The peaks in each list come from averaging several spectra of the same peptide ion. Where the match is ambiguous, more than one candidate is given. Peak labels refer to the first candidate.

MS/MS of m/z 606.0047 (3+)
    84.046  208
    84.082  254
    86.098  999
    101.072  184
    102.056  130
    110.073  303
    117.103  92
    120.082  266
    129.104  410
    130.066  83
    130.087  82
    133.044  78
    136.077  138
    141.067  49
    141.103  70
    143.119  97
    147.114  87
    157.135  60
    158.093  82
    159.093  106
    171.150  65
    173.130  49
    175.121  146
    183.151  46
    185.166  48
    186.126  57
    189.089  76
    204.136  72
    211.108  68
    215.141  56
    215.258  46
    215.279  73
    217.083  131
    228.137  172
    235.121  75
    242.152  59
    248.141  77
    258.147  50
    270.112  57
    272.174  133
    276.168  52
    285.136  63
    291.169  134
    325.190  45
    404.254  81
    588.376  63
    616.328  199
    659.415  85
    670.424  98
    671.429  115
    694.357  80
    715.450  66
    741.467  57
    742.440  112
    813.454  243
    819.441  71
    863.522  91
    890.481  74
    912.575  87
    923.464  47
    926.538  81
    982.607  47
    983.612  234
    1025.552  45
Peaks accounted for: L/I immonium 86.098; y1-H2O 129.104; K-NH3 immonium 84.082; b9 813.454; E-H2O immonium 84.046; y3 291.169; E immonium 102.056; y1 147.114; y7 659.415; y1-NH3 130.087; y4 404.254; b10 926.538; C(cam) immonium 133.044; y9 890.481; y2 204.136; y8 819.441; y6 588.376; int(GAL) 242.152; y2-H2O 186.126; int(LSG) 258.147
Candidate: KVVTEGAGALAC(+57.02)AALLSGK
Confidence: 99%
Modified residues: carbamidomethylation on C12 | Formula: C78H138N22O25S | Monoisotopic mass: 1814.9924 Da | Bonds covered: 9 of 18 | Organism: Escherichia coli

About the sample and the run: This one is from Escherichia coli. Fragment ions were generated by HCD.